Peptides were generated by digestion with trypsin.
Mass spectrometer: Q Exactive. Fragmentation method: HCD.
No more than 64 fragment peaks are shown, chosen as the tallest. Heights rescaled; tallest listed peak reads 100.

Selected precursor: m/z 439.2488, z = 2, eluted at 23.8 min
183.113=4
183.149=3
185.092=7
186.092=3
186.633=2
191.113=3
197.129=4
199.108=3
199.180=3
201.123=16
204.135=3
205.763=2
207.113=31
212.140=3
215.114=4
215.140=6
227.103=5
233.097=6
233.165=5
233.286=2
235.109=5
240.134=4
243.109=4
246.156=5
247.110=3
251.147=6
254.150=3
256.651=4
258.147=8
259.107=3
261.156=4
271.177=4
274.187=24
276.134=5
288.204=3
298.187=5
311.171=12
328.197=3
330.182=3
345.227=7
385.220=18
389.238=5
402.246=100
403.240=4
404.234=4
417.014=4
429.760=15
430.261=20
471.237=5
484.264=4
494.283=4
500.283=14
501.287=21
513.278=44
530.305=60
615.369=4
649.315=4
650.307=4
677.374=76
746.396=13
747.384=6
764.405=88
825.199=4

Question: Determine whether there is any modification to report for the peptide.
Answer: Modifications to report: none.

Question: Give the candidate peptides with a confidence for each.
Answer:
#1 LSFAGNLR - 99%

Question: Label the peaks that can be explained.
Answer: b2-H2O 183.113; b2 201.123; internal-SF-CO 207.113; internal-SF 235.109; internal-AGN 243.109; y2-NH3 271.177; internal-FAG 276.134; y2 288.204; b3-H2O 330.182; y3-NH3 385.220; y3 402.246; y5-NH3 513.278; y5 530.305; y6 677.374; y7-H2O 746.396; y7-NH3 747.384; y7 764.405

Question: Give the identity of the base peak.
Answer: The signal at m/z 402.246 is annotated y3: the last 3 residues (NLR), charge 1+.

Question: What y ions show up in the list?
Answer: y2, y3, y5, y6 and y7.

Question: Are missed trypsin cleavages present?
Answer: None present.